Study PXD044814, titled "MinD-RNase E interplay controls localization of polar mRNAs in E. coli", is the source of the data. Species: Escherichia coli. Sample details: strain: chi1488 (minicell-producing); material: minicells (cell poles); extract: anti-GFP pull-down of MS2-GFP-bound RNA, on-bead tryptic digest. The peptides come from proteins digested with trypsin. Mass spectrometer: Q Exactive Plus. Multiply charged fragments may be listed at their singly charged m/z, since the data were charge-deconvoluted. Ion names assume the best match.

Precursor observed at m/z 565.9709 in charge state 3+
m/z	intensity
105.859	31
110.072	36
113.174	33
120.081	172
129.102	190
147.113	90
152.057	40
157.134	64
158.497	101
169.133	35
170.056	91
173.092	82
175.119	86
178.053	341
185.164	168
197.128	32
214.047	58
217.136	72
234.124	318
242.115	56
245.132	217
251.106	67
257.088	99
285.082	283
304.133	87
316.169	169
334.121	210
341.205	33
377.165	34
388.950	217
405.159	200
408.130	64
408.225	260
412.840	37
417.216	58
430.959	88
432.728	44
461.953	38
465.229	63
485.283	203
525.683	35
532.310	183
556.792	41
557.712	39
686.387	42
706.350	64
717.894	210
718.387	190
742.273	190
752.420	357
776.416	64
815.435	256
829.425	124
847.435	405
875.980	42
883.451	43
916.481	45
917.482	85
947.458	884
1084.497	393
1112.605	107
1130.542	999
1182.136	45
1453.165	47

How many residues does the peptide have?
A total of 15 residues.

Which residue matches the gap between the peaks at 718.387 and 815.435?
The residue matching the gap of 97.048 is proline (P), residue mass 97.053.

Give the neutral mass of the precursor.
Evaluating 3 × (m/z − 1.00728) gives 1694.891 Da.

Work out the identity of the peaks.
y1 +K	147.11
y5	532.31
y6 +W	718.39
y7 +P	815.44
y7++	408.23
y8 +T	916.48
y10 +PV	1112.61
y13++ +GKH	717.89
y1-H2O	129.10
b8-NH3++	432.73
a2	234.12
H immonium	110.07
F immonium	120.08

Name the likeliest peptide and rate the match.
#1 NFGKHPVTPWGVQTK (secure, 99%)

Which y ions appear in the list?
y1, y5, y6, y7, y8, y10 and y13.